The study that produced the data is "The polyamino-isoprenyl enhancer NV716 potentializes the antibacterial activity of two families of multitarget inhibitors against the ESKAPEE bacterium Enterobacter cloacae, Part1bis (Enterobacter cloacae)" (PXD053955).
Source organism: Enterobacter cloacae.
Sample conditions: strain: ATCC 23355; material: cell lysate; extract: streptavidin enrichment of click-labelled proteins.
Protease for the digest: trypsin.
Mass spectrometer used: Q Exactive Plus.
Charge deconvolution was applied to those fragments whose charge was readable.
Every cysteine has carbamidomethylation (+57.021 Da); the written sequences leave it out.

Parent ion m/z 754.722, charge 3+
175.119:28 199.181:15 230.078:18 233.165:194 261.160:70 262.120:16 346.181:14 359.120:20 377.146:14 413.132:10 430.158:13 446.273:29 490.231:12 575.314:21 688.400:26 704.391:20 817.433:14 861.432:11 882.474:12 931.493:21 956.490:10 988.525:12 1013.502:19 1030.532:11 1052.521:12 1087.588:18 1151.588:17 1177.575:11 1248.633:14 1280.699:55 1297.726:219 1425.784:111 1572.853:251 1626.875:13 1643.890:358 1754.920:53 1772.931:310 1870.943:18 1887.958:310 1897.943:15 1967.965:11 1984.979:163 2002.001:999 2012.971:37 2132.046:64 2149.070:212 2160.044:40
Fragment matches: 175.119 y1, 230.078 int(ND), 233.165 a2, 261.160 b2, 262.120 int(FN), 359.120 int(NDE), 377.146 int(FND), 430.158 int(NDEA), 446.273 y4, 490.231 b4, 575.314 y5, 688.400 y6, 704.391 y12-H2O²⁺, 931.493 y8, 1087.588 y9, 1280.699 y11-NH3, 1297.726 y11, 1425.784 y12, 1572.853 y13, 1626.875 y14-NH3, 1643.890 y14, 1754.920 y15-H2O, 1772.931 y15, 1870.943 y16-NH3, 1887.958 y16, 1984.979 y17-NH3, 2002.001 y17, 2132.046 y18-NH3, 2149.070 y18
Possible sequences:
1. LFNDEAFQPLRNELETVAR (high, 99%)
PTMs: none | Chemical formula: C100H156N28O32 | Theoretical neutral mass: 2261.1440 Da | Matched intensity: 93% | Cleavages seen: 14 of 18 | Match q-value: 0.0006 | Observed mass: 2261.144 Da | Order taken from the database: P9-L10, N12-E13, T16-A18